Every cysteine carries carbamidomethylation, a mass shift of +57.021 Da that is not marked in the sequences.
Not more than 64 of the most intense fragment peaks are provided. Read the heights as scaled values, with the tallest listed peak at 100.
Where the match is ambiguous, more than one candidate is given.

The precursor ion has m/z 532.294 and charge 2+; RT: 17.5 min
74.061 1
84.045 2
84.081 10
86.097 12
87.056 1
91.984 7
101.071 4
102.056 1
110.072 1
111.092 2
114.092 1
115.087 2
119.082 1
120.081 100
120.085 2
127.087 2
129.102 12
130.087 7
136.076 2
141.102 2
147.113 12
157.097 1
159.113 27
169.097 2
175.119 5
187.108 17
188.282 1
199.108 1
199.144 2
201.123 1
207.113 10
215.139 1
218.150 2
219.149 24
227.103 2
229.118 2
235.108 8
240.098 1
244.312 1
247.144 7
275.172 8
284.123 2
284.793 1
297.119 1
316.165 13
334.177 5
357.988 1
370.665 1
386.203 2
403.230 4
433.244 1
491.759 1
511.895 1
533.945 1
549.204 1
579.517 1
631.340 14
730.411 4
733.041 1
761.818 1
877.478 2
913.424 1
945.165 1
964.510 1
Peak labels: 147.113 y1; 218.150 y2; 275.172 y3; 403.230 y4; 631.340 y6; 730.411 y7; 877.478 y8; 964.510 y9; 187.108 b2; 334.177 b3; 433.244 b4; 129.102 y1-H2O; 130.087 y1-NH3; 201.123 y2-NH3; 386.203 y4-NH3; 169.097 b2-H2O; 316.165 b3-H2O; 159.113 a2; 199.144 VV internal; 207.113 SF-CO internal; 219.149 FV-CO internal; 229.118 VE internal; 235.108 SF internal; 247.144 FV internal; 84.045 imm E-H2O; 84.081 imm K-NH3; 101.071 imm Q; 102.056 imm E; 120.081 imm F
Ranked matches:
#1 VSFVVEQGAK (prob. 99%)
Mods: none | Chemical formula: C48H78N12O15 | Monoisotopic mass: 1062.5710 Da | Stretches of unproven order: V5-E6

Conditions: The sample was obtained from Vibrio anguillarum. The peptides result from digestion with trypsin. The fragmentation method was HCD, and the measurements were made on Q Exactive.